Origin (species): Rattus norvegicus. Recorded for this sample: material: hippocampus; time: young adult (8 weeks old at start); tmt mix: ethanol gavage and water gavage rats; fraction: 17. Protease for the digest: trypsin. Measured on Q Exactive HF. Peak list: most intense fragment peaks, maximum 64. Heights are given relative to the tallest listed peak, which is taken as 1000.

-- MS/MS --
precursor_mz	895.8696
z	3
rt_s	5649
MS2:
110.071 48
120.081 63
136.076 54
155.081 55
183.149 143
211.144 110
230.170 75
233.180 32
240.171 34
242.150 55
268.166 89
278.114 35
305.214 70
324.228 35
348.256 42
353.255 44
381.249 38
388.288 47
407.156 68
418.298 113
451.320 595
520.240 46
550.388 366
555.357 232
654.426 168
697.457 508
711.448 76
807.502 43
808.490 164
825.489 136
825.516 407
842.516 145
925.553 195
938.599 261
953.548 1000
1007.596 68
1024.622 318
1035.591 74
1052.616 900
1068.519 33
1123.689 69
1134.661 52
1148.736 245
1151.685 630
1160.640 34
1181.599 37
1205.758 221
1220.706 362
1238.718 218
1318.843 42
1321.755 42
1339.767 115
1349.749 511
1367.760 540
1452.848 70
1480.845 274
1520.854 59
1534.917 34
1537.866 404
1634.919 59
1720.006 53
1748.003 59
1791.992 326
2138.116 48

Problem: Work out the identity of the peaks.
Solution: y1 451.32, y2 550.39, y3 697.46, y4 825.52, y5 938.60, y7 1148.74, y8 1205.76, y9 1318.84, y11 1534.92, y18++ 1134.66, b1 418.30, b2 555.36, b3 654.43, b4 711.45, b5 825.49, b6 953.55, b7 1052.62, b8 1151.69, b9 1238.72, b10 1367.76, b11 1480.85, b12 1537.87, b13 1634.92, b14 1748.00, y4-H2O 807.50, y4-NH3 808.49, y16-H2O++ 1007.60, b7-NH3 1035.59, b9-H2O 1220.71, b10-H2O 1349.75, a6 925.55, a7 1024.62, a8 1123.69, a10 1339.77, a11 1452.85, a14 1720.01, internal GP 155.08, internal PI-CO 183.15, internal PI 211.14, internal IQ 242.15, internal LGP 268.17, internal PII 324.23, internal LGPI 381.25, imm H 110.07, imm F 120.08, tag ion 305.21

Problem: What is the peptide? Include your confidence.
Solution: [TMTpro]-IHVGNQVVSELGPIIQFVK[TMTpro]
Conf.: 99%

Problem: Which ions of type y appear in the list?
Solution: y1, y2, y3, y4, y5, y7, y8, y9, y11 and y18.

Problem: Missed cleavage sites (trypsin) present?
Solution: It has none.

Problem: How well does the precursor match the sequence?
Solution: The calculated m/z comes out at 895.8698, for an error of -0.2 ppm.

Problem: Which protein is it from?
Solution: Metaxin 2 (Mtx2, A0A8I5ZX94), residues 75 to 93.